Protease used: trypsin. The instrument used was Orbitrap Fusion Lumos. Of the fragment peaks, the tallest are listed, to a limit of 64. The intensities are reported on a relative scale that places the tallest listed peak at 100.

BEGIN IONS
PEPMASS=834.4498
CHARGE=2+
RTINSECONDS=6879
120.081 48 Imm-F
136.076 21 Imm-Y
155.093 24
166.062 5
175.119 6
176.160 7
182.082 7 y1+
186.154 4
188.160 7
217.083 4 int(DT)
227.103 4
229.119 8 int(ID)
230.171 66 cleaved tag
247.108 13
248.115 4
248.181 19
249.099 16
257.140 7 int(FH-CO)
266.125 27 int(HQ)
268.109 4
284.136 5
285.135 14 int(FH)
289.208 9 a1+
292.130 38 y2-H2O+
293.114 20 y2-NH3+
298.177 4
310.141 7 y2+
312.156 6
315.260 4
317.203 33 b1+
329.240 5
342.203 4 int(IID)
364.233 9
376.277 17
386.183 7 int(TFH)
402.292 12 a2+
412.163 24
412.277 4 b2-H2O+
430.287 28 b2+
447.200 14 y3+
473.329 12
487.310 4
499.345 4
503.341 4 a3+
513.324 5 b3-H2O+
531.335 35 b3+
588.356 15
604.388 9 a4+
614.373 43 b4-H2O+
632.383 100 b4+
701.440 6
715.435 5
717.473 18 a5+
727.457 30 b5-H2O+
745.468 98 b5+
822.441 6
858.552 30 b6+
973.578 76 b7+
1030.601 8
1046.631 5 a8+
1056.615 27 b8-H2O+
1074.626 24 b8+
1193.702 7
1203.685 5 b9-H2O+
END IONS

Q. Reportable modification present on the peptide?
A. Yes, the following: a TMT 6/10/11-plex tag on the N-terminus.

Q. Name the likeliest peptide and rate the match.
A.
1. [+229.1629]-SITTIIDTFHQY (almost certain, 99%)

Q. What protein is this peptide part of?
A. Protein S100-A9 (S100a9, P31725), residues 12 to 23.

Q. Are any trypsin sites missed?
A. None present.

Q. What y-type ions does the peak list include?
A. y1, y2 and y3.

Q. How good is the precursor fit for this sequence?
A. From the calculated m/z, 834.4457, an error of +4.9 ppm follows.